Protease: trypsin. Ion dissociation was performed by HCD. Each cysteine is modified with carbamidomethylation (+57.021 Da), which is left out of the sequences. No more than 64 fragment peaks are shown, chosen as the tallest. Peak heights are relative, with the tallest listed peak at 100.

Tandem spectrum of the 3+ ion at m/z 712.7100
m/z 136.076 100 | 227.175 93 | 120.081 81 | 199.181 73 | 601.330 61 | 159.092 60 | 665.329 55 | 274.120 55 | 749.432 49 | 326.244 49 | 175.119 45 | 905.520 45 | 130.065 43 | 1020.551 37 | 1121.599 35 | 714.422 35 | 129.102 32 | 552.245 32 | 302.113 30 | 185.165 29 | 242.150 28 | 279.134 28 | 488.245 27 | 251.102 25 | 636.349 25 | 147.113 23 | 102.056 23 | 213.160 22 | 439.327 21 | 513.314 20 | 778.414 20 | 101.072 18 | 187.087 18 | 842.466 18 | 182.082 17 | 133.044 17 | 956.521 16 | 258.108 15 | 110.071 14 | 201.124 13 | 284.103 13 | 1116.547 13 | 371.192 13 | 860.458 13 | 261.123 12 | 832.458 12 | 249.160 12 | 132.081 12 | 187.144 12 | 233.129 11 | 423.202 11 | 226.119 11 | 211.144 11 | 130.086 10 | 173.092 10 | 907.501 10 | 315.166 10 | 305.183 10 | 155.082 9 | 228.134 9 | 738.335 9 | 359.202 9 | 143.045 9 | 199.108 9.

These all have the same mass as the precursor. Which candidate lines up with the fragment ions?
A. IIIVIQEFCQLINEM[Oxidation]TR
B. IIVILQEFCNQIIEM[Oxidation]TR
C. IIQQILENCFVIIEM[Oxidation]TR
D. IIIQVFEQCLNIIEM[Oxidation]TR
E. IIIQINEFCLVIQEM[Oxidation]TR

Answer: B
Counting the matched b and y ions gives 5 for A, 8 for B, 6 for C, 6 for D and 4 for E.

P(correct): 99%
Peaks accounted for: 101.072 is Imm-Q, 102.056 is Imm-E, 120.081 is Imm-F, 133.044 is Imm-C(cam), 175.119 is y1, 199.181 is a2, 227.175 is b2, 326.244 is b3, 359.202 is y3-CH4SO, 371.192 is int. LQE, 423.202 is y3, 439.327 is b4, 488.245 is y4-CH4SO, 552.245 is y4, 601.330 is y5-CH4SO, 665.329 is y5, 778.414 is y6, 956.521 is y8-CH4SO, 1116.547 is y9-CH4SO